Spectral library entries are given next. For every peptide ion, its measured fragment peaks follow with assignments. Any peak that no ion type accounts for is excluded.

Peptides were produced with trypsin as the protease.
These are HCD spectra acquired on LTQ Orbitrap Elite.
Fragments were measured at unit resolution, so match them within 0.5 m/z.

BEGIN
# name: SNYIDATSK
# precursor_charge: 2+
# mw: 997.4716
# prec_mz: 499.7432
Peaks
* 521.31/1000 <y5>
* 202.16/791 <b2>
* 797.46/767 <y7>
* 634.39/656 <y6>
* 798.48/293 <y7 iso1>
* 136.04/276 <immonium Y>
* 522.32/245 <y5 iso1>
* 406.28/218 <y4>
* 185.05/210 <b2-NH3>
* 365.15/191 <b3>
* 234.21/180 <y2>
* 635.38/173 <y6 iso1>
* 335.19/160 <y3>
* 174.10/106 <a2>
* 217.10/86 <y2-NH3>
* 503.29/71 <y5-H2O>
* 129.06/70 <y1-H2O>
* 348.15/65 <b3-NH3>
* 147.15/61 <y1>
* 216.16/50 <y2-H2O>
* 388.28/44 <y4-H2O>
* 407.33/43 <y4 iso1>
* 616.41/39 <y6-H2O>
* 779.49/34 <y7-H2O>
* 461.26/34 <b4-NH3>
* 184.11/33 <b2-H2O>
END
Est. probability: 0.99

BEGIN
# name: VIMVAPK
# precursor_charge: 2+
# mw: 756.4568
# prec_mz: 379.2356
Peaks
* 244.17/1000 <y2>
* 185.23/845 <a2>
* 86.13/631 <immonium L/I>
* 545.33/512 <y5>
* 315.24/364 <y3>
* 213.20/181 <b2>
* 226.16/151 <y2-H2O>
* 658.43/145 <y6>
* 147.16/136 <y1>
* 546.25/136 <y5 iso1>
* 129.13/128 <y1-H2O>
* 414.29/123 <y4>
* 344.25/57 <b3>
* 659.42/47 <y6 iso1>
* 104.08/43 <immonium M>
* 297.25/24 <y3-H2O>
END
Est. probability: 0.99